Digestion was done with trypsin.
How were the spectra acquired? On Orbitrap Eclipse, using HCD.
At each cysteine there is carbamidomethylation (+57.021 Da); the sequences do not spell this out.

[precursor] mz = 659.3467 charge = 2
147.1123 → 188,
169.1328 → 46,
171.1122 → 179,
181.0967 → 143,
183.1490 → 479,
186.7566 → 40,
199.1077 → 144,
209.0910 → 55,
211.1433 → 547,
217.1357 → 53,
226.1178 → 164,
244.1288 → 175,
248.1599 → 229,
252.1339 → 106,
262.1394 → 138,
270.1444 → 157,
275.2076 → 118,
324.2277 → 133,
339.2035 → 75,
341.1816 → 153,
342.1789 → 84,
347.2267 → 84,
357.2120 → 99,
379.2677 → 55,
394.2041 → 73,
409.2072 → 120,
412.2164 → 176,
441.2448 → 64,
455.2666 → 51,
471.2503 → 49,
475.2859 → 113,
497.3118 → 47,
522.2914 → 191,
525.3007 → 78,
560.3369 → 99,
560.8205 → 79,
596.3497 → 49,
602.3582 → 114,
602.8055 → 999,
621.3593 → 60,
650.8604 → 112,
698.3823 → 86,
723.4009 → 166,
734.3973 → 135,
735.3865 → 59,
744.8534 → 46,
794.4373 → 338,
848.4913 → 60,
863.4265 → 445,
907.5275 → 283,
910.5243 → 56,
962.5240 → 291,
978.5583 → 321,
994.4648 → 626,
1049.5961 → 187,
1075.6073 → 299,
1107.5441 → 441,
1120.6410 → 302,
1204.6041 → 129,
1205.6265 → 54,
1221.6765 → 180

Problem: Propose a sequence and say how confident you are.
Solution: LPLMECVQVTK
Certainty: near certain

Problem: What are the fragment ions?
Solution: {"y1": 147.1123, "a2": 183.1490, "b2": 211.1433, "y2": 248.1599, "b3": 324.2277, "y3": 347.2267, "b4": 455.2666, "y4": 475.2859, "y10 2+": 602.8055, "y7": 863.4265, "y8": 994.4648, "y9": 1107.5441, "y10": 1204.6041}
Likely also present: DKLNNLVLFDK (2+), giving b2 244.1288, y2 262.1394, b3 357.2120, y3 409.2072, y4 522.2914, y5 621.3593, b6 698.3823, y8 962.5240, y9 1075.6073